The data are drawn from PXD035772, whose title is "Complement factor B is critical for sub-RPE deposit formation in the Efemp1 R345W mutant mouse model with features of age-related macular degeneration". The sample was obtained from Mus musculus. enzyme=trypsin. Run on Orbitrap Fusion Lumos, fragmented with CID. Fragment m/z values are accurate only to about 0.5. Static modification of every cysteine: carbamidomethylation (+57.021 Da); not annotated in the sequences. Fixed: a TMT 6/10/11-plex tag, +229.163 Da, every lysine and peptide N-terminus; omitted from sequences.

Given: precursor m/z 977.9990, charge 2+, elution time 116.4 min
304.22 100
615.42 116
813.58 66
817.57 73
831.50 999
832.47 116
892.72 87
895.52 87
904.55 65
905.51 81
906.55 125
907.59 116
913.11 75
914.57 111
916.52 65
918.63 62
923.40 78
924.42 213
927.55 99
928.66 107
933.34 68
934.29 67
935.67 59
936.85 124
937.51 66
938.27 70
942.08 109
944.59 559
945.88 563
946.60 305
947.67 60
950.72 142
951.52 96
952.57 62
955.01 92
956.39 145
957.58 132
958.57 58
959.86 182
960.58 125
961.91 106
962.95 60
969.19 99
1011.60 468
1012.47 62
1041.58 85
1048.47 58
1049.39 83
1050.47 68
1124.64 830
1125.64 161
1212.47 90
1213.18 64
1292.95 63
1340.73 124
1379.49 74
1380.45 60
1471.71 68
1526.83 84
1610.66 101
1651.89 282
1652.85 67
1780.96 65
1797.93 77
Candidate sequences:
* AQGETDLPPGVLEDER (confidence 0.99)
Mods: only the fixed ones; Formula: C80[13C]4H136N21[15N]O31; Share of listed intensity explained: 50%; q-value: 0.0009; Source protein: Protein WWC2 (Wwc2, Q6NXJ0); Taxon: Mus musculus; Neutral mass: 1953.983 Da
Ions assigned: 304.22 y2, 615.42 b4, 813.58 b6-H2O, 817.57 y7, 831.50 b6, 832.47 b6 13C, 914.57 y8, 916.52 a7, 927.55 b7-NH3, 944.59 b7, 969.19 precursor-H2O(2+), 1011.60 y9, 1012.47 y9 13C, 1041.58 b8, 1124.64 y10, 1125.64 y10 13C, 1340.73 y12, 1526.83 y14, 1651.89 b14, 1652.85 b14 13C, 1780.96 b15